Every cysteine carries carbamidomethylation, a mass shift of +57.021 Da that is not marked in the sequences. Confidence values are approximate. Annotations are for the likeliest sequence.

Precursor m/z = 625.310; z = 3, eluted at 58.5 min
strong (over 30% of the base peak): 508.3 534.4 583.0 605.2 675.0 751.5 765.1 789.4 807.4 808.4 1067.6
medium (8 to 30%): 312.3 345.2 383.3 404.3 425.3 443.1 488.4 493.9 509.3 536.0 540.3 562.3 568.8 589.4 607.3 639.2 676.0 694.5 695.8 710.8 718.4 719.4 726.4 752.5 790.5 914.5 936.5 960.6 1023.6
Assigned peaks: 425.3 [y3] | 540.3 [y4] | 936.5 [y8] | 1067.6 [y9] | 695.8 [y12²⁺] | 583.0 [b11²⁺] | 404.3 [b8²⁺ or y7²⁺] | 534.4 [y9²⁺ or b10²⁺] | 789.4 [b8-H2O or y7-H2O] | 807.4 [y7 or b8]
Proposed peptide: AGAFHSVHMEPAVDHLR, very high
Elemental formula: C82H124N26O23S | Matched intensity: 32% | Backbone bonds with an ion: 6 of 16 | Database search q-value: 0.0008 | Neutral mass: 1872.908 Da | Residues whose order the peaks leave open: A1-H5, S6-H8, E10-P11, A12-V13, H15-R17

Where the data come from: Sample: Cutibacterium granulosum DSM 20700. The digestion used trypsin. Acquisition details: instrument Orbitrap Fusion Lumos, fragmentation CID. The fragment scans are low resolution (about ±0.5 m/z).